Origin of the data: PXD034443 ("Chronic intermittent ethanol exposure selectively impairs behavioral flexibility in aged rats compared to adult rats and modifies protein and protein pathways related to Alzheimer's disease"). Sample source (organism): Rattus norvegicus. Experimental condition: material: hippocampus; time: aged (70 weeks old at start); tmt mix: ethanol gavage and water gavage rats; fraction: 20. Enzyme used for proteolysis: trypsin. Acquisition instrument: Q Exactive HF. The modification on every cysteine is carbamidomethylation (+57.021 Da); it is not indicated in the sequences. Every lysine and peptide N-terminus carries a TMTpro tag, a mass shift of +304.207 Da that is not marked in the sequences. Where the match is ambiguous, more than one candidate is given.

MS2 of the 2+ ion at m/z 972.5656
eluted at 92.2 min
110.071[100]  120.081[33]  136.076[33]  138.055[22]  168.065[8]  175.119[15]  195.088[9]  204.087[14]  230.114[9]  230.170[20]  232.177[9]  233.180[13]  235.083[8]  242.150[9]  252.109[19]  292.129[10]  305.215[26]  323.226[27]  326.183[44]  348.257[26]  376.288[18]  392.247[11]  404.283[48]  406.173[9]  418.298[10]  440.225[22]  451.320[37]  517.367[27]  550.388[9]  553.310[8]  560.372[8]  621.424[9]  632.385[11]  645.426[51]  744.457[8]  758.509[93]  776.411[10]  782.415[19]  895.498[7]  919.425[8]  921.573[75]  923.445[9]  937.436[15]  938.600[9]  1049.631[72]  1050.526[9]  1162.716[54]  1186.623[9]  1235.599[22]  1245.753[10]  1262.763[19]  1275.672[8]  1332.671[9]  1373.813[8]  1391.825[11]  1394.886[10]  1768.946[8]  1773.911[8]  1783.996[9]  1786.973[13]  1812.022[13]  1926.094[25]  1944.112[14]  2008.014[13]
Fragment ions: y3 at 326.183, y4 at 440.225, y5 at 553.310, y7 at 782.415, y8 at 895.498, y10 at 1186.623, b1 at 404.283, b2 at 517.367, b3 at 645.426, b4 at 758.509, b5 at 921.573, b6 at 1049.631, b7 at 1162.716, b9 at 1391.825, b8-H2O at 1245.753, b9-H2O at 1373.813, a1 at 376.288, parent at 1944.112, int HG at 195.088, int TQ at 230.114, int LQ at 242.150, int NH at 252.109, int YQ at 292.129, immonium H at 110.071, immonium Y at 136.076, intact tag at 305.215
Best candidate: VLQLYQITQINHGL
Assignment confidence: 99%
Other contenders: none
Bond coverage: 10 of 13
Observed mass: 1943.117 Da
Peptide ends: one end was not made by the enzyme